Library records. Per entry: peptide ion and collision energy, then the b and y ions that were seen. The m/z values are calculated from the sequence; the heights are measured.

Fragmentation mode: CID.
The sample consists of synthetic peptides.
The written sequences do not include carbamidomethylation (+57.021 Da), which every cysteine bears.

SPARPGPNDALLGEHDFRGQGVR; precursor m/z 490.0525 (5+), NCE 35
166.1080[1] <y3²⁺>; 175.1190[5] <y1>; 185.0921[31] <b2>;
206.6188[12] <b4²⁺>; 224.8015[1] <y6³⁺>; 230.1373[1] <y4²⁺>;
255.1452[2] <b5²⁺>; 256.1292[11] <b3>; 258.6481[1] <y5²⁺>;
274.1874[3] <y2>; 331.2088[2] <y3>; 332.1823[14] <b7²⁺>;
336.6986[5] <y6²⁺>; 357.8529[41] <y9³⁺>; 389.2037[27] <b8²⁺>;
400.8671[11] <y10³⁺>; 410.2328[216] <y7²⁺>; 412.2303[29] <b4>;
419.8743[44] <y11³⁺>; 446.7172[67] <b9²⁺>; 457.5690[130] <y12³⁺>;
459.2674[16] <y4>; 467.7463[41] <y8²⁺>; 482.2358[79] <b10²⁺>;
495.2637[30] <y13³⁺>; 504.9233[22] <b15³⁺>; 516.2889[10] <y5>;
518.9427[64] <y14³⁺>; 536.2758[59] <y9²⁺>; 538.7778[50] <b11²⁺>;
543.2656[63] <b16³⁺>; 557.2850[84] <y15³⁺>; 566.3045[999] <b6>;
592.2885[26] <b17³⁺>; 595.2993[49] <y16³⁺>; 595.3198[49] <b12²⁺>;
600.7971[34] <y10²⁺>; 623.8306[6] <b13²⁺>; 627.6503[26] <y17³⁺>;
629.3078[193] <y11²⁺>; 644.3221[2] <b18³⁺>; 663.3293[8] <b19³⁺>;
663.3573[8] <b7>; 685.8499[105] <y12²⁺>; 688.3519[15] <b14²⁺>;
731.0421[12] <y20³⁺>; 742.3918[28] <y13²⁺>; 754.7211[6] <y21³⁺>;
777.4002[11] <b8>; 777.9104[11] <y14²⁺>; 814.3948[4] <b16²⁺>;
819.4584[2] <y7>; 835.4239[6] <y15²⁺>; 892.4272[16] <b9>;
892.4454[16] <y16²⁺>; 940.9717[1] <y17²⁺>; 963.4643[3] <b10>;
969.4825[1] <y18²⁺>; 1058.5195[1] <b20²⁺>; 1071.5443[1] <y9>;
1076.5483[2] <b11>

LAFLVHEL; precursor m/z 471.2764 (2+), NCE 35
185.1284[277] <b2>; 249.1396[1] <y4²⁺>; 261.1445[30] <y2>;
305.6816[1] <y5²⁺>; 332.1969[188] <b3>; 341.2078[3] <b6²⁺>;
379.2158[320] <y6²⁺>; 398.2034[161] <y3>; 405.7291[201] <b7²⁺>;
414.7343[32] <y7²⁺>; 445.2809[182] <b4>; 497.2718[399] <y4>;
544.3494[85] <b5>; 610.3559[265] <y5>; 681.4083[44] <b6>;
757.4243[999] <y6>; 810.4509[43] <b7>; 828.4614[70] <y7>

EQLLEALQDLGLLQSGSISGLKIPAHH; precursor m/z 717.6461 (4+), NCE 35
231.1164[5] <y4²⁺>; 258.1085[14] <b2>; 272.5011[5] <y7³⁺>;
287.6584[5] <y5²⁺>; 291.5082[1] <y8³⁺>; 293.1357[3] <y2>;
320.5189[2] <y9³⁺>; 351.7059[7] <y6²⁺>; 358.2136[11] <y10³⁺>;
364.1728[3] <y3>; 371.1925[26] <b3>; 387.2242[7] <y11³⁺>;
406.2314[4] <y12³⁺>; 408.2480[9] <y7²⁺>; 435.2421[2] <y13³⁺>;
436.7587[51] <y8²⁺>; 461.2256[122] <y4>; 477.9283[27] <y14³⁺>;
480.2747[62] <y9²⁺>; 484.2766[43] <b4>; 515.6230[142] <y15³⁺>;
536.8167[49] <y10²⁺>; 553.3176[61] <y16³⁺>; 574.3096[40] <y5>;
580.3328[94] <y11²⁺>; 608.8435[529] <y12²⁺>; 610.0195[722] <y18³⁺>;
613.3192[104] <b5>; 648.3618[101] <y19³⁺>; 652.3595[912] <y13²⁺>;
684.3563[102] <b6>; 702.4045[47] <y6>; 728.7427[51] <y21³⁺>;
752.4218[162] <y22³⁺>; 772.9308[938] <y15²⁺>; 795.4359[354] <y23³⁺>;
797.4404[130] <b7>; 815.4886[11] <y7>; 829.4728[233] <y16²⁺>;
833.1306[172] <y24³⁺>; 857.9836[999] <y17²⁺>; 872.5101[35] <y8>;
904.8359[9] <b26³⁺>; 914.5256[81] <y18²⁺>; 925.4989[55] <b8>;
959.5421[25] <y9>; 972.0391[131] <y19²⁺>; 1036.0684[21] <y20²⁺>;
1040.5259[171] <b9>; 1072.6262[4] <y10>; 1092.6104[8] <y21²⁺>;
1128.1289[4] <y22²⁺>; 1147.6338[8] <b22²⁺>; 1153.6100[61] <b10>;
1159.6582[4] <y11>; 1192.6503[61] <y23²⁺>; 1204.1758[3] <b23²⁺>;
1210.6313[213] <b11>; 1216.6797[2] <y12>; 1249.1923[1] <y24²⁺>;
1252.7021[1] <b24²⁺>; 1303.7117[1] <y13>; 1305.7344[45] <y25²⁺>;
1323.7155[111] <b12>; 1369.7635[1] <y26²⁺>; 1436.7996[15] <b13>;
1564.8582[2] <b14>; 1651.8901[1] <b15>; 1708.9116[1] <b16>

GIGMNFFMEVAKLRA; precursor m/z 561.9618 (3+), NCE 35
171.1128[13] <b2>; 228.1343[11] <b3>; 244.1712[1] <y4²⁺>;
246.1561[1] <y2>; 279.6897[1] <y5²⁺>; 329.2239[1] <y6²⁺>;
359.1747[9] <b4>; 359.2401[9] <y3>; 393.7452[2] <y7²⁺>;
459.2655[9] <y8²⁺>; 473.2177[7] <b5>; 487.3351[2] <y4>;
532.7997[47] <y9²⁺>; 558.3722[1] <y5>; 606.3339[52] <y10²⁺>;
620.2861[2] <b6>; 657.4406[1] <y6>; 663.3227[77] <b12²⁺>;
663.3553[77] <y11²⁺>; 728.8756[26] <y12²⁺>; 757.3864[999] <y13²⁺>;
767.3545[1] <b7>; 786.4832[1] <y7>; 797.9153[2] <b14²⁺>;
898.3950[1] <b8>; 917.5237[1] <y8>; 1027.4376[1] <b9>;
1064.5922[1] <y9>; 1197.5431[1] <b11>

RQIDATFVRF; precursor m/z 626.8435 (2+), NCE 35
285.1670[13] <b2>; 292.6612[1] <b5²⁺>; 322.1874[19] <y2>;
335.1896[1] <y5²⁺>; 343.1850[4] <b6²⁺>; 398.2510[24] <b3>;
421.2558[15] <y3>; 428.2216[1] <y7²⁺>; 466.2534[9] <b8²⁺>;
513.2780[999] <b4>; 544.3040[599] <b9²⁺>; 568.3242[21] <y4>;
584.3151[30] <b5>; 669.3719[28] <y5>; 685.3628[61] <b6>;
740.4090[980] <y6>; 832.4312[154] <b7>; 855.4359[64] <y7>;
931.4996[135] <b8>; 968.5200[54] <y8>; 1087.6007[11] <b9>;
1096.5786[135] <y9>

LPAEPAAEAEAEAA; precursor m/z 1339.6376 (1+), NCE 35
411.2238[11] <b4>; 490.2144[5] <y5>; 508.2766[2] <b5>;
561.2515[11] <y6>; 579.3137[38] <b6>; 650.3508[85] <b7>;
690.2941[2] <y7>; 761.3312[42] <y8>; 779.3934[176] <b8>;
832.3683[23] <y9>; 850.4305[148] <b9>; 929.4211[355] <y10>;
979.4731[400] <b10>; 1050.5103[364] <b11>; 1058.4636[63] <y11>;
1129.5007[14] <y12>; 1179.5529[999] <b12>; 1226.5536[69] <y13>;
1250.5900[983] <b13>

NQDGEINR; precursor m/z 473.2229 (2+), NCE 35
175.1190[186] <y1>; 243.1088[436] <b2>; 266.1479[15] <y4²⁺>;
289.1619[283] <y2>; 352.1721[28] <y6²⁺>; 358.1357[404] <b3>;
402.2459[190] <y3>; 415.1572[80] <b4>; 416.2014[270] <y7²⁺>;
531.2885[67] <y4>; 544.1998[93] <b5>; 588.3100[435] <y5>;
657.2839[105] <b6>; 703.3369[999] <y6>; 771.3268[86] <b7>;
831.3955[9] <y7>

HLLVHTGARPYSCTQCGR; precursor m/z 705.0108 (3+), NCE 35
232.1404[2] <y2>; 232.1550[2] <b4²⁺>; 251.1503[104] <b2>;
311.1423[6] <y5²⁺>; 351.2083[2] <b6²⁺>; 364.2343[38] <b3>;
391.1576[3] <y6²⁺>; 392.1711[6] <y3>; 415.2376[7] <b8²⁺>;
463.3027[51] <b4>; 493.2881[32] <b9²⁺>; 516.2053[15] <y8²⁺>;
520.2296[11] <y4>; 600.3616[28] <b5>; 621.2773[65] <y5>;
623.3462[38] <b11²⁺>; 642.7822[189] <y10²⁺>; 678.3008[56] <y11²⁺>;
706.8115[1] <y12²⁺>; 746.8775[4] <b13²⁺>; 757.3354[100] <y13²⁺>;
758.4308[14] <b7>; 781.3080[12] <y6>; 797.4014[6] <b14²⁺>;
825.8648[402] <y14²⁺>; 829.4679[11] <b8>; 861.4307[8] <b15²⁺>;
868.3400[12] <y7>; 875.3990[357] <y15²⁺>; 931.9410[999] <y16²⁺>;
941.4460[10] <b16²⁺>; 969.9567[20] <b17²⁺>; 988.4831[191] <y17²⁺>;
1031.4033[7] <y8>; 1082.6218[3] <b10>; 1128.4561[37] <y9>;
1245.6851[6] <b11>

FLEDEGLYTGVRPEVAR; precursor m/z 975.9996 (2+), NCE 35
345.2245[64] <y3>; 390.2024[6] <b3>; 442.2591[9] <y8²⁺>;
474.2671[3] <y4>; 492.7829[5] <y9²⁺>; 505.2293[11] <b4>;
571.3198[158] <y5>; 574.3146[31] <y10²⁺>; 630.8566[20] <y11²⁺>;
634.2719[3] <b5>; 659.3673[345] <y12²⁺>; 690.8433[1] <b12²⁺>;
691.2933[9] <b6>; 723.8886[999] <y13²⁺>; 727.4210[24] <y6>;
739.3698[9] <b13²⁺>; 781.4021[224] <y14²⁺>; 803.8910[6] <b14²⁺>;
804.3774[10] <b7>; 826.4894[11] <y7>; 845.9234[42] <y15²⁺>;
853.4252[3] <b15²⁺>; 883.5108[24] <y8>; 902.4654[30] <y16²⁺>;
967.4407[130] <b8>; 984.5585[8] <y9>; 1068.4884[6] <b9>;
1125.5099[2] <b10>; 1147.6218[14] <y10>; 1224.5782[6] <b11>;
1260.7059[3] <y11>; 1317.7274[9] <y12>; 1380.6794[94] <b12>;
1446.7699[3] <y13>; 1477.7322[4] <b13>; 1561.7969[2] <y14>;
1606.7748[80] <b14>; 1690.8395[1] <y15>; 1705.8431[12] <b15>;
1776.8802[65] <b16>